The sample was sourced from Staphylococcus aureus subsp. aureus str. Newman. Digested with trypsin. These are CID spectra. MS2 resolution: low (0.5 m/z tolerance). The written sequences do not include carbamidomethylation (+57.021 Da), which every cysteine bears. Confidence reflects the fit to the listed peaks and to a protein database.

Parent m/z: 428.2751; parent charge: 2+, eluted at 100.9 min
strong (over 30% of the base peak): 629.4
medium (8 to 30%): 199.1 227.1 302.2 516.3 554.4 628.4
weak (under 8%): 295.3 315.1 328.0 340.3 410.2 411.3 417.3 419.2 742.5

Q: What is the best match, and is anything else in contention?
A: LLLVDFK[+8.0142] - 0.99

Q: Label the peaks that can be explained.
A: 199.1 -> a2; 227.1 -> b2; 302.2 -> y2; 340.3 -> b3; 417.3 -> y3; 419.2 -> precursor-H2O^2; 516.3 -> y4; 554.4 -> b5; 629.4 -> y5; 742.5 -> y6

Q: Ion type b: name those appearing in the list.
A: b2, b3 and b5.

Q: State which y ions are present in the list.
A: y2, y3, y4, y5 and y6.

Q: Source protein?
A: Glutamate synthase, large subunit (gltB, A0A0H3KEH4), residues 401 to 407.

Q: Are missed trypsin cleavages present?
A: No, none.